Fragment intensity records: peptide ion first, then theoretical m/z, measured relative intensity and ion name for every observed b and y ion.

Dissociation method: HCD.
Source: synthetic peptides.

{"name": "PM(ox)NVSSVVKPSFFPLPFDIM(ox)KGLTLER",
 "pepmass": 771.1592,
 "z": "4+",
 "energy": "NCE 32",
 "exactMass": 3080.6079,
 "mass_to_charge": [175.119,245.095,304.162,359.138,408.751,417.246,458.207,518.293,538.810,545.239,596.324,631.377,632.271,688.399,708.711,718.384,731.339,751.410,767.392,774.926,823.453,830.408,875.477,896.987,908.500,946.514,958.503,963.529,970.521,995.526,1014.037,1062.564,1435.761],
 "I": [41,37,7,26,6,7,41,17,20,18,13,8,10,55,17,100,21,21,19,9,79,28,13,27,9,18,15,16,16,14,14,44,21],
 "ion": ["y1","b2","y2","b3","y7++","y3","b4","y4","y9++","b5","y10++","y5","b6","y6","y18+++","y12++","b7","y19+++","b14++","y13++","y14++","b8","y23+++","y15++","y24+++","y25+++","b9","y8","y16++","y26+++","y17++","y18++","y12"]}

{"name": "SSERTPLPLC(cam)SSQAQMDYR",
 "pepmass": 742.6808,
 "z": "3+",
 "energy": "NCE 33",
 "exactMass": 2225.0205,
 "mass_to_charge": [175.071,175.119,329.661,338.182,386.203,434.730,453.209,460.215,491.272,561.263,571.287,584.250,623.253,658.315,658.319,712.308,728.321,757.867,771.400,783.345,911.404,981.536,998.436,1085.468,1141.567,1245.499,1358.583,1455.635],
 "I": [2,14,3,52,5,23,7,5,5,8,5,14,1,4,4,23,5,1,100,41,18,28,18,29,7,20,4,1],
 "ion": ["b2","y1","b6++","y2","b7++","b8++","y3","b4","b9++","b5","b10++","y4","y10++","b6","b12++","y5","y12++","b14++","b7","y6","y7","b9","y8","y9","b10","y10","y11","y12"]}

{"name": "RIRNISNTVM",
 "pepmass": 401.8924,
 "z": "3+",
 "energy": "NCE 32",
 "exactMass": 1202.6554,
 "mass_to_charge": [150.058,270.192,270.672,327.214,370.730,427.751,478.275,527.809],
 "I": [92,16,13,20,25,100,90,6],
 "ion": ["y1","b2","b4++","b5++","b6++","b7++","b8++","b9++"]}

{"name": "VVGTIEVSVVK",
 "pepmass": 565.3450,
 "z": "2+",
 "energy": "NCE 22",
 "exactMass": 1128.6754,
 "mass_to_charge": [147.113,199.144,246.181,256.166,345.250,357.213,387.242,432.282,437.766,466.277,470.297,515.811,531.350,599.340,660.393,698.408,773.477,785.440,874.524,884.509,931.546,983.577,1030.614],
 "I": [2,58,2,5,1,9,1,4,1,3,4,9,4,2,15,1,15,1,5,1,100,1,4],
 "ion": ["y1","b2","y2","b3","y3","b4","y7++","y4","y8++","y9++","b5","y10++","y5","b6","y6","b7","y7","b8","y8","b9","y9","b10","y10"]}

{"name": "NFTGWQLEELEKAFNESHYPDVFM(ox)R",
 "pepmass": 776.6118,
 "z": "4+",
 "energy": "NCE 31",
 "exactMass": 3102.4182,
 "mass_to_charge": [175.119,262.119,363.166,390.689,420.188,469.223,472.221,540.750,568.291,584.266,606.267,666.984,683.318,705.809,709.998,738.362,753.013,779.343,780.371,790.707,814.862,833.393,847.410,847.415,878.909,895.420,914.427,943.431,943.434,948.110,999.973,1129.015,1185.557,1249.586],
 "I": [18,72,18,9,3,4,4,9,20,10,3,4,5,7,5,6,4,11,100,11,15,21,6,6,10,12,22,41,41,39,10,18,19,5],
 "ion": ["y1","b2","b3","y6++","b4","y3","y7++","y8++","y4","y9++","b5","y16+++","y5","y11++","y17+++","b12++","y18+++","y12++","y6","y19+++","y13++","y20+++","b7","b14++","y14++","y21+++","y22+++","y15++","y7","y23+++","y16++","y18++","y19++","y20++"]}

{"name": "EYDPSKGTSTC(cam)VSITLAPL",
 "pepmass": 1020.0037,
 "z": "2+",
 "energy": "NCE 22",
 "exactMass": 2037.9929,
 "mass_to_charge": [229.155,300.192,514.324,663.288,706.804,720.320,813.869,870.411,905.930,965.421,1066.469,1226.499,1325.568,1412.600,1525.684,1739.816,1810.853],
 "I": [100,16,2,3,6,2,14,6,19,3,3,2,8,2,8,6,30],
 "ion": ["y2","y3","y5","b12++","b13++","b6","b15++","b16++","b17++","b9","b10","b11","b12","b13","b14","b16","b17"]}

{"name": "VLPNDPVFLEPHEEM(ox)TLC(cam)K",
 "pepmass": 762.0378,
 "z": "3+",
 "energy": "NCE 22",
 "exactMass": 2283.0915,
 "mass_to_charge": [147.113,213.160,307.143,310.213,424.255,521.275,539.282,580.757,645.279,701.821,744.380,775.355,797.353,824.889,873.415,926.396,930.929,987.950,1036.477,1063.455,1160.507,1289.550,1549.703],
 "I": [2,40,2,1,1,1,2,18,2,2,2,3,1,2,31,1,11,7,100,1,4,1,1],
 "ion": ["y1","b2","y2","b3","b4","y4","b5","y9++","y10++","y11++","b13++","y12++","y6","y13++","y14++","y7","y15++","y16++","y17++","y8","y9","y10","y12"]}

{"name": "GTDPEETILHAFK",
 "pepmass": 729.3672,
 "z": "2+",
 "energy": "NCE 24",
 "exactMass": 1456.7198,
 "mass_to_charge": [147.113,159.076,274.103,294.181,365.218,371.156,500.199,502.277,544.293,582.780,592.819,615.361,629.241,650.333,656.314,700.856,728.445,730.289,829.493,843.373,956.457,958.536,1087.578,1093.516,1164.553,1184.631,1299.658,1311.622],
 "I": [4,1,2,5,6,1,2,8,1,1,100,7,4,26,1,2,5,2,10,2,2,8,4,4,3,13,2,4],
 "ion": ["y1","b2","b3","y2","y3","b4","b5","y4","y9++","b11++","y10++","y5","b6","y11++","b12++","y12++","y6","b7","y7","b8","b9","y8","y9","b10","b11","y10","y11","b12"]}

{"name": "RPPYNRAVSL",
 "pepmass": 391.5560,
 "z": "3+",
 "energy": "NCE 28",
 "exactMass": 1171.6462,
 "mass_to_charge": [132.102,219.134,254.161,314.664,392.714,428.233,477.767,514.277,521.283,545.341,628.320,659.383,855.458],
 "I": [44,29,33,2,100,48,24,7,26,3,9,12,4],
 "ion": ["y1","y2","b2","b5++","b6++","b7++","b8++","b4","b9++","y5","b5","y6","b7"]}

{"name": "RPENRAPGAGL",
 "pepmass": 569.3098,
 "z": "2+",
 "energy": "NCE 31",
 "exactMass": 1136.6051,
 "mass_to_charge": [132.102,189.123,254.161,327.178,362.696,383.204,414.235,485.272,491.259,503.762,724.385,755.416,884.458,981.511],
 "I": [10,28,21,31,16,35,56,10,24,19,10,53,24,100],
 "ion": ["y1","y2","b2","b5++","b6++","b3","y5","y6","y10++","b10++","b6","y8","y9","y10"]}

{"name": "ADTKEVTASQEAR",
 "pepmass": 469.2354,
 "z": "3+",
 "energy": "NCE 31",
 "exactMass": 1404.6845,
 "mass_to_charge": [175.119,187.071,246.156,295.648,375.199,503.257,545.257,590.289,644.325,661.326,745.373,762.374],
 "I": [40,24,33,10,50,46,28,100,24,61,13,21],
 "ion": ["y1","b2","y2","y5++","y3","y4","b5","y5","b6","y6","b7","y7"]}

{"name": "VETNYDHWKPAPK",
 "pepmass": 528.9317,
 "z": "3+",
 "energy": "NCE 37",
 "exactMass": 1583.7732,
 "mass_to_charge": [147.113,229.118,244.166,315.203,412.255,432.248,540.350,571.293,628.315,678.838,743.360,863.489,978.516,1141.579],
 "I": [33,29,100,7,42,12,19,9,10,19,22,12,11,3],
 "ion": ["y1","b2","y2","y3","y4","y7++","y5","y9++","y10++","y11++","y12++","y7","y8","y9"]}

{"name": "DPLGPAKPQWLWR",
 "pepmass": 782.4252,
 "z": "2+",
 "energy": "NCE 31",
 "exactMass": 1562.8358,
 "mass_to_charge": [175.119,213.087,326.171,361.198,383.193,474.282,480.245,507.288,542.806,551.282,591.333,619.843,660.362,676.385,679.377,724.912,788.420,885.473,1013.568,1084.605,1181.658,1203.652,1238.679,1351.763,1389.731],
 "I": [4,6,5,3,8,2,1,3,1,4,13,33,1,9,3,100,1,47,6,3,17,2,18,3,1],
 "ion": ["y1","b2","b3","y2","b4","y3","b5","y7++","y8++","b6","y9++","y10++","y4","y11++","b7","y12++","y5","y6","y7","y8","y9","b11","y10","y11","b12"]}

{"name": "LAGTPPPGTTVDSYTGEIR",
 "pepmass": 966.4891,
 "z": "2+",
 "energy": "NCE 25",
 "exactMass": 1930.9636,
 "mass_to_charge": [175.119,185.128,242.150,288.203,343.198,417.246,440.250,474.267,537.303,575.315,698.341,738.378,746.868,792.425,795.394,825.410,845.918,874.429,909.947,940.437,992.541,1039.505,1107.568,1140.553,1241.601,1298.622,1395.675,1492.728,1589.781,1747.850],
 "I": [1,1,1,1,3,1,1,1,1,1,2,1,4,1,100,1,1,1,1,1,1,1,1,1,1,1,2,4,5,1],
 "ion": ["y1","b2","b3","y2","b4","y3","b5","y4","b6","y5","y13++","y6","y14++","b9","y15++","y7","y16++","y17++","y18++","y8","b11","y9","b12","y10","y11","y12","y13","y14","y15","y17"]}